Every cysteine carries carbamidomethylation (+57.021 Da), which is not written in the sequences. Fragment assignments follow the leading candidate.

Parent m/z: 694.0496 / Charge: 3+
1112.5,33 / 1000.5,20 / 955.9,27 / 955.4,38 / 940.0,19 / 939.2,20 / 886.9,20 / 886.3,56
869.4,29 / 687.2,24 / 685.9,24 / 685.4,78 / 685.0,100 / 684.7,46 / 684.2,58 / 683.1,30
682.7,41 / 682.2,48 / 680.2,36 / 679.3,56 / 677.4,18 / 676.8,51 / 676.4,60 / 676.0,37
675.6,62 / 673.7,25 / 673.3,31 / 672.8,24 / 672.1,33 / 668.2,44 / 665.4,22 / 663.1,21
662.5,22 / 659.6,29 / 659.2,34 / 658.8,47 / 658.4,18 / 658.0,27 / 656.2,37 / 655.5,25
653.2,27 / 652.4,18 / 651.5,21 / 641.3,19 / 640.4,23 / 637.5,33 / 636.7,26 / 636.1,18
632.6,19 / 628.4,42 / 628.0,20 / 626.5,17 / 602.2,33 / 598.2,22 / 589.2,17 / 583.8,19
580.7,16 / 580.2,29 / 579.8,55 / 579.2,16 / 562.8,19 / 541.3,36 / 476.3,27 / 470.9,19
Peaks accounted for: 684.2 -> y6, 886.3 -> y8 +DS, 1112.5 -> y10 +IL, 628.4 -> b6, 598.2 -> b11²⁺, 655.5 -> b12²⁺ +D, 869.4 -> y8-NH3, 541.3 -> b5 or b10²⁺
Hits:
#1 KINKGSNIIILDSYTDSAK [0.90]
Chemical formula: C91H154N24O31
Error: +2.8 ppm
Share of listed intensity explained: 15%
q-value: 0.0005
Observed mass: 2079.127 Da
Order not fixed by the main ion series: K1-S6, N7-I9, Y14-K19

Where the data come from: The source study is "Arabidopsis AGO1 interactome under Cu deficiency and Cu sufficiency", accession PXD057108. Sampled organism(s): Arabidopsis thaliana. Sample details: strain: Col-0; material: seedlings; time: 12 days growth; extract: Strep-Tactin affinity purification of TST-AGO1 complexes. Enzyme used for proteolysis: trypsin. Which instrument and fragmentation? Orbitrap Fusion and CID. Fragment masses are of low resolution, good to about 0.5 m/z.